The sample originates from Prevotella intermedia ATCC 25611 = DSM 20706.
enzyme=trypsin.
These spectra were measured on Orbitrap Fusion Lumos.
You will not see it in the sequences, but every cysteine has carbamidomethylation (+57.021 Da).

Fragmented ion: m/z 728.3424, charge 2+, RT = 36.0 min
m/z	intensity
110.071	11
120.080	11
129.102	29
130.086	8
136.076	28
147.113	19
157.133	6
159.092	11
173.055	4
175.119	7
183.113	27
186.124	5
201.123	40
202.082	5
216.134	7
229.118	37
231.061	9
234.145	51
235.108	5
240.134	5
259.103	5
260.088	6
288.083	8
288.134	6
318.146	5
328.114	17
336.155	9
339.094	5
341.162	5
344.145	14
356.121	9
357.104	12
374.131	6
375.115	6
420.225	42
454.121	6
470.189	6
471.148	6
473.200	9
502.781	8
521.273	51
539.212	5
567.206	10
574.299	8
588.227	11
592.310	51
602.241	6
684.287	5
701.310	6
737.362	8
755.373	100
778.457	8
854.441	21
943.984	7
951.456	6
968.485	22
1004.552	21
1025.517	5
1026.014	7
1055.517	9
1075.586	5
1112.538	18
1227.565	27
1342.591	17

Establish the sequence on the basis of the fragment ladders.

Precursor at m/z 728.3424 and 2+, hence neutral mass 1454.670 Da.

Here is the y series, read from the C-terminus and starting from water plus a proton (19.018):
y1 147.113: +128.095 = K
y2 234.145: +87.032 = S
y3 420.225: +186.080 = W
y4 521.273: +101.048 = T
y5 592.310: +71.037 = A
y6 755.373: +163.063 = Y
y7 854.441: +99.068 = V
y8 968.485: +114.044 = N
y9 1055.517: +87.032 = S
y10 1112.538: +57.021 = G
y11 1227.565: +115.027 = a gap consistent with D
y12 1342.591: +115.026 = D
From the end of the y ladder to the whole peptide (MH+): 113.09 = L/I

b series from the N-terminal end, starting value H+ (1.007):
b2 229.118: +228.111 = a mass that would fit D + L/I, or E + V, or M + P
b3 344.145: +115.027 = a gap consistent with D
b 602.241: +258.096 = a gap consistent with E + E
b 701.310: +99.069 = V

These steps get as far as LD[115.027]GSNVYATWSK, leaving the gaps open. Each L may be isoleucine.

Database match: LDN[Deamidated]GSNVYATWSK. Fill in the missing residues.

115.027 Da is N[Deamidated], whose residues add up to 115.027.
Its calculated mass is 1454.668 Da, and the precursor gives 1454.670.

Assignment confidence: 0.99
Peak labels: y_6 = 755.373, y_4 = 521.273, y_5 = 592.310, y_2 = 234.145, y_3 = 420.225, a_2 = 201.123, b_2 = 229.118, y_1-H2O = 129.102, imm. Y = 136.076, y_11 = 1227.565, y_8 = 968.485, y_7 = 854.441, y_1 = 147.113, y_10 = 1112.538, y_12 = 1342.591, b_3 = 344.145, imm. W = 159.092, internal YAT = 336.155, internal DN[Deamidated] = 231.061, y_9 = 1055.517, y_5-H2O = 574.299, y_6-H2O = 737.362, y_1-NH3 = 130.086, internal DN[Deamidated]G = 288.083, y_2-H2O = 216.134, internal N[Deamidated]GSN = 374.131, internal DN[Deamidated]GS = 375.115, b_6 = 602.241, b_7 = 701.310, internal N[Deamidated]GS = 260.088, y_8-NH3 = 951.456, internal TW = 288.134, b_5-H2O = 470.189, internal YA = 235.108, b_7-NH3 = 684.287, internal SN = 202.082, internal GSN = 259.103, internal YAT-H2O = 318.146, internal N[Deamidated]G = 173.055